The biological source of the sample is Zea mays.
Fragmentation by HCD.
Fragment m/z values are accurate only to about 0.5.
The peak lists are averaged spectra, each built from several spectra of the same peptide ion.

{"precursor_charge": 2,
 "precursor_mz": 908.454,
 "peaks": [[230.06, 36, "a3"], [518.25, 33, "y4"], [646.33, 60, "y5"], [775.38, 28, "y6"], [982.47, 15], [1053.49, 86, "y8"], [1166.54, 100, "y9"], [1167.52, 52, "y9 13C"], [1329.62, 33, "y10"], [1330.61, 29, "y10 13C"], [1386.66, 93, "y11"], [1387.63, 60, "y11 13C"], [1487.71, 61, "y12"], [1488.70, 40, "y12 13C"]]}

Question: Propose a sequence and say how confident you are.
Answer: VSAATGYIDYEKLEEK
How sure: high, 99%

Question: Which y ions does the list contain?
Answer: y4, y5, y6, y8, y9, y10, y11 and y12.

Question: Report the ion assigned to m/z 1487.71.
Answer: m/z 1487.71 is assigned as y12, that is, the last 12 residues (TGYIDYEKLEEK), charge 1+.

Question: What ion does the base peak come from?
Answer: Ion y9 is the peak at m/z 1166.54: the last 9 residues (IDYEKLEEK), charge 1+.